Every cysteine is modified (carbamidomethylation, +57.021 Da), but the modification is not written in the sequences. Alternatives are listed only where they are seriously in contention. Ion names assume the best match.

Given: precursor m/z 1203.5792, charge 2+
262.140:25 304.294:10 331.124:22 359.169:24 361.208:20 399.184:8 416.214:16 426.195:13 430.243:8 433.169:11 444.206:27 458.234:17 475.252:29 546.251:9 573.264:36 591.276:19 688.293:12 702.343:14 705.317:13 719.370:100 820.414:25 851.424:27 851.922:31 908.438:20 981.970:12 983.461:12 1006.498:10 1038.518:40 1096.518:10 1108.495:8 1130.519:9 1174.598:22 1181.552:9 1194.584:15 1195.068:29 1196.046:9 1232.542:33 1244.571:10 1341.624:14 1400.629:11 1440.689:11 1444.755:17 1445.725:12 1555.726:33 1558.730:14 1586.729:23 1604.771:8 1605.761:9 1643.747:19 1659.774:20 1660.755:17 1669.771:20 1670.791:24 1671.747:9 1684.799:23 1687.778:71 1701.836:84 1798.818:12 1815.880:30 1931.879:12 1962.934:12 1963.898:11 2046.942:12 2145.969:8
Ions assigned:
y2 +DK	262.140
y3 +V	361.208
y4 +N	475.252
y6 +PF	719.370
y7 +T	820.414
y11	1174.598
y14 +GGR	1444.755
y15 +C	1604.771
y16 +P	1701.836
y16^2	851.424
y17 +N	1815.880
y17^2	908.438
y18 +F	1962.934
y18^2	981.970
y19^2 +L	1038.518
b4	331.124
b5 +L	444.206
b6 +F	591.276
b7 +N	705.317
b12	1232.542
b14 +PA	1400.629
b16 +SV	1586.729
b17 +T	1687.778
b19 +PF	1931.879
b22^2 +NVD	1130.519
y6-NH3	702.343
y16-NH3	1684.799
b5-H2O	426.195
b6-H2O	573.264
b7-NH3	688.293
b17-H2O	1669.771
a5	416.214
a16	1558.730
a17	1659.774
precursor-H2O^2	1194.584
precursor-NH3^2	1195.068
int FNP	359.169
int PFNV	458.234
y16^2 isotope	851.922
Putative peptide: GSADLFNPCGGRPASVTPFNVDK (0.99)
Elemental formula: C104H160N30O34S
Mass error: +0.2 ppm
Species: Toxoplasma gondii

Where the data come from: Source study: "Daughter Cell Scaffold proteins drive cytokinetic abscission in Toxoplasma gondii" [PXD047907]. The sample was obtained from Toxoplasma gondii GT1. Tachyzoite lysates immunoprecipitated with anti-HA (Protein A beads); inputs urea/trypsin digested, IPs digested with iST kit (Trypsin/LysC); nanoLC C18 90 min gradient on Q Exactive HF, DDA top20 HCD. Sample conditions: material: tachyzoites. Enzymatic digestion was performed using trypsin.